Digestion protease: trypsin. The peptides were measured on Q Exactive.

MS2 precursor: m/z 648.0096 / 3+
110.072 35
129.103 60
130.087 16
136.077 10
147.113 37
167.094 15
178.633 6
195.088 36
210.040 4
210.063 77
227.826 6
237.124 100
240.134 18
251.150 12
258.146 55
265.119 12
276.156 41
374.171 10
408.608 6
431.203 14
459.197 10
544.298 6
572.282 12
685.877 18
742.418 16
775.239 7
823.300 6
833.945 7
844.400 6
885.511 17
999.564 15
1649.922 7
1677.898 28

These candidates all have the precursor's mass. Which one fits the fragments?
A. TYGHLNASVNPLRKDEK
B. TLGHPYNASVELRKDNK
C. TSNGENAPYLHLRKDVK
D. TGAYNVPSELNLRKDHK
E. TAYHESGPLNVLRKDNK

Result: A, TYGHLNASVNPLRKDEK.

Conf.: high, 99%
Explained peaks: immonium H = 110.07 | y1-H2O = 129.10 | y1-NH3 = 130.09 | immonium Y = 136.08 | y1 = 147.11 | int GH-CO = 167.09 | int GH = 195.09 | a2 = 237.12 | int HL = 251.15 | y2-H2O = 258.15 | b2 = 265.12 | y2 = 276.16 | a4 = 431.20 | b4 = 459.20 | b5 = 572.28 | y12++ = 685.88 | y13++ = 742.42 | b15++ = 833.95 | b8 = 844.40 | y7 = 885.51 | y8 = 999.56 | y15 = 1677.90